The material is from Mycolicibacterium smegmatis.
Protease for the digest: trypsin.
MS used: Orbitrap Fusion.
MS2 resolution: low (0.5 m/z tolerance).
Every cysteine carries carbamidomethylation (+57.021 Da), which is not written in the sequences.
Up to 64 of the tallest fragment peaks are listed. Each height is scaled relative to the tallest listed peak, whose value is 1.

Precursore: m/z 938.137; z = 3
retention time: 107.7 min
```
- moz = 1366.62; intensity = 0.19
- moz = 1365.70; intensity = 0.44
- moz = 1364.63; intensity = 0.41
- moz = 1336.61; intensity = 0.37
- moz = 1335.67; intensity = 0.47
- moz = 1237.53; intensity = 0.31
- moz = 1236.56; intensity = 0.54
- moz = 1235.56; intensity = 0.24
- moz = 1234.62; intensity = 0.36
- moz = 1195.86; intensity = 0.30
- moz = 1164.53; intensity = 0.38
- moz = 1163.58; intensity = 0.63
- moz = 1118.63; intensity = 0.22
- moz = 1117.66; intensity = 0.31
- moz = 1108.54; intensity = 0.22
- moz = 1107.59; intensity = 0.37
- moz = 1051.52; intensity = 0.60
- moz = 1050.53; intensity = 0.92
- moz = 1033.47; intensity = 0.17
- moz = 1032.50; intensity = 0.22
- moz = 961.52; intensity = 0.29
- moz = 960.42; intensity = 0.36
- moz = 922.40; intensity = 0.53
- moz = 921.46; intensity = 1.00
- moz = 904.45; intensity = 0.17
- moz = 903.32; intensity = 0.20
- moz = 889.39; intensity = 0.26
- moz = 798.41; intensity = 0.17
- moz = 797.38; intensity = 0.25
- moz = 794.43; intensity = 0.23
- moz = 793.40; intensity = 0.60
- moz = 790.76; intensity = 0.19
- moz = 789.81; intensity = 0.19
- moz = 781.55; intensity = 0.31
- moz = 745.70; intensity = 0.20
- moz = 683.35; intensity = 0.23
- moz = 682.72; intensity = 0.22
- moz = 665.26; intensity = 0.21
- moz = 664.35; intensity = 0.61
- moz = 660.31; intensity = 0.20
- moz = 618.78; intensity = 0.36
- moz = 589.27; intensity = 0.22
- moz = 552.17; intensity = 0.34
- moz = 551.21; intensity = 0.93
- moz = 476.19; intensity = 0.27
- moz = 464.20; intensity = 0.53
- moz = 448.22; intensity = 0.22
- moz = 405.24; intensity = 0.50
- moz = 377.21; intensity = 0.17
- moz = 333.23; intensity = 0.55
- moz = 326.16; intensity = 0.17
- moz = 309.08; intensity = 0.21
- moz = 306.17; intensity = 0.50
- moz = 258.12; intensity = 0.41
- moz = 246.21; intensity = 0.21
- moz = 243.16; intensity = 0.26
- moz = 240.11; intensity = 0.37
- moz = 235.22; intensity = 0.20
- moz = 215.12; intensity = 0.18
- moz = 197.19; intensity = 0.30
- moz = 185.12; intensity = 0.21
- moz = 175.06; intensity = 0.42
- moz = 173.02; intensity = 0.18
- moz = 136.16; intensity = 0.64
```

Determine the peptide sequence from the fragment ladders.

The neutral mass calculated from the precursor m/z 938.137 and charge 3+ is 2811.389 Da.

y series, read from the C-terminus, starting from water plus a proton (19.018):
y1 175.06: +156.04 = R
y2 246.21: +71.15 = A
y3 333.23: +87.02 = S
y4 464.20: +130.97 = M
y5 551.21: +87.01 = S
y6 664.35: +113.14 = L/I
y7 793.40: +129.05 = E
y8 921.46: +128.06 = K/Q
y9 1050.53: +129.07 = E
y10 1163.58: +113.05 = L/I
y11 1234.62: +71.04 = A
Intact peptide (MH+) less the final y ion: 1577.78 = unidentified residues

The b ions, taken from the N-terminus, build up from a proton (1.007):
b(n) 306.17: +305.16 = unidentified residues
b(n) 405.24: +99.07 = V
b(n) 476.19: +70.95 = A
b(n) 589.27: +113.08 = L/I
b(n) 660.31: +71.04 = A
b(n) 797.38: +137.07 = H
b(n) 960.42: +163.04 = Y
b(n) 1107.59: +147.17 = F
b(n) 1236.56: +128.97 = E
b(n) 1364.63: +128.07 = K/Q

Between the cleavages of b 1364.63 and y 1234.62, by the precursor mass: 214.15 = a mass that would fit D + V, or L/I + T

So far the sequence reads <305.16>VALAHYFE(K/Q)<214.15>ALE(K/Q)ELSMSAR, with masses in place of the unread parts. L = Leu or Ile.

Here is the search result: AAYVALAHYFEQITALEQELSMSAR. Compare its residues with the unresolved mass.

The gap of 305.16 is AAY, calculated 305.138.
The gap of 214.15 is IT, calculated 214.132.
Total: 2811.390 Da calculated, 2811.389 Da from the precursor.

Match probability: 99%
Explained peaks: 175.06 y1+ +R, 246.21 y2+ +A, 333.23 y3+ +S, 464.20 y4+ +M, 551.21 y5+ +S, 664.35 y6+ +L, 793.40 y7+ +E, 921.46 y8+ +Q, 1050.53 y9+ +E, 1163.58 y10+ +L, 1234.62 y11+ +A, 306.17 b3+ +AAY, 405.24 b4+ +V, 476.19 b5+ +A, 589.27 b6+ +L, 660.31 b7+ +A, 797.38 b8+ +H, 960.42 b9+ +Y, 1107.59 b10+ +F, 1236.56 b11+ +E, 618.78 b11++, 1364.63 b12+ +Q, 682.72 b12++, 789.81 b14++ +IT, 1032.50 y9-H2O+, 377.21 a4+, 448.22 a5+, 1335.67 y12+ or y23++, 136.16 imm(Y), 552.17 y5+ isotope, 665.26 y6+ isotope, 794.43 y7+ isotope, 922.40 y8+ isotope, 1051.52 y9+ isotope, 1108.54 b10+ isotope, 1164.53 y10+ isotope, 1235.56 y11+ isotope, 1237.53 b11+ isotope